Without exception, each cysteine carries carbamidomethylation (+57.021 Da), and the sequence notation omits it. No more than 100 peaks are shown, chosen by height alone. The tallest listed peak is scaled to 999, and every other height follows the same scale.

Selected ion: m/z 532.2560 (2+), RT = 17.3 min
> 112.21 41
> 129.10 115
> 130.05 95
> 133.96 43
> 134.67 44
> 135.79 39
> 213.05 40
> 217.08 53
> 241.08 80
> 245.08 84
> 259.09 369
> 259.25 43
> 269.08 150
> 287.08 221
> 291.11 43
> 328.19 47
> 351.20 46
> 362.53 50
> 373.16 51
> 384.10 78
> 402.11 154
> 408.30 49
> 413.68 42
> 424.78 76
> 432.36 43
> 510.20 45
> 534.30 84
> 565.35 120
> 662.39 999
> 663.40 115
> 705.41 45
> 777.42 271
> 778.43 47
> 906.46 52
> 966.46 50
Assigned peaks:
565.35,y4
662.39,y5
777.42,y6
906.46,y7
287.08,b2
402.11,b3
129.10,y1-H2O
269.08,b2-H2O
384.10,b3-H2O
130.05,a1
259.09,a2
217.08,ED-CO internal
245.08,ED internal
663.40,y5 13C
778.43,y6 13C
Proposed peptide: [Acetyl]-DEDPYVRK
Match probability: 98%
PTMs: acetylation on the N-terminus
Formula: C46H70N12O17
Calculated mass: 1062.4982 Da
Mass error: -0.7 ppm
Matched intensity: 75%
Bond coverage: 4 of 7
Precursor neutral mass: 1062.497 Da

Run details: Species: Homo sapiens. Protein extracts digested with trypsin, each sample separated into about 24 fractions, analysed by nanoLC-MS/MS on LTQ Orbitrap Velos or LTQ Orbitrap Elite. The digesting enzyme was trypsin. The data were collected using HCD fragmentation.